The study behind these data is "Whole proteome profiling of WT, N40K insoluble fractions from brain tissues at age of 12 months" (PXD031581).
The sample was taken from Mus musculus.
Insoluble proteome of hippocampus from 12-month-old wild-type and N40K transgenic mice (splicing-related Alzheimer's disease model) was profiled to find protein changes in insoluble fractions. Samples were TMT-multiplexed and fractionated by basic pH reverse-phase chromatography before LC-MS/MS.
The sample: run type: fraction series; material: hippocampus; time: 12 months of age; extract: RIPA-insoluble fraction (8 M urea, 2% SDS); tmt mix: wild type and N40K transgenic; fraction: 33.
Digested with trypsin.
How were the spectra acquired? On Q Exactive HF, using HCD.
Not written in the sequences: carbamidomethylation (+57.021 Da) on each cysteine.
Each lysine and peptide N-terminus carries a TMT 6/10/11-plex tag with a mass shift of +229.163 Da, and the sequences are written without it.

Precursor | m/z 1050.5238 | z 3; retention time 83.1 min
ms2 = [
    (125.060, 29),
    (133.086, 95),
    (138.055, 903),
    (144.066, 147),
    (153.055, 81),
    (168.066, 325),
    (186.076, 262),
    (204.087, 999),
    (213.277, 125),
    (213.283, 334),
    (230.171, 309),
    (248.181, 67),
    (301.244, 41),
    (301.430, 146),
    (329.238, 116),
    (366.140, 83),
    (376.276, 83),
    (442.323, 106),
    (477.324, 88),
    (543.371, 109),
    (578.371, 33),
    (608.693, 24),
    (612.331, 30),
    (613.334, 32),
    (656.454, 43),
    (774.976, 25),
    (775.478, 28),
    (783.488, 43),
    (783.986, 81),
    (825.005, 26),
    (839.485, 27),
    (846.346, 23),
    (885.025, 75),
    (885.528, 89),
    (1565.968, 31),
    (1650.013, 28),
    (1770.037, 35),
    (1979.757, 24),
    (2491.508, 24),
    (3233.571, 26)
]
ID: VLTLANFTTK, glycosylated (about 1582 Da of glycan, composition uncertain), taking the precursor as the M+2 isotope peak (0.90)
Neutral mass: 3148.550 Da
Peak assignments: {"oxonium HexNAc fragment": 138.055, "oxonium HexNAc fragment": 144.066, "oxonium HexNAc-2H2O": 168.066, "oxonium HexNAc-H2O": 186.076, "oxonium HexNAc": 204.087, "tag ion": 230.171, "a1+": 301.244, "b1+": 329.238, "oxonium HexHexNAc": 366.140, "y1+": 376.276, "b2+": 442.323, "y2+": 477.324, "b3+": 543.371, "y3+": 578.371, "b4+": 656.454, "Y0++": 783.488, "y5+": 839.485, "Y1++": 885.025, "Y1++ isotope": 885.528, "Y0+": 1565.968}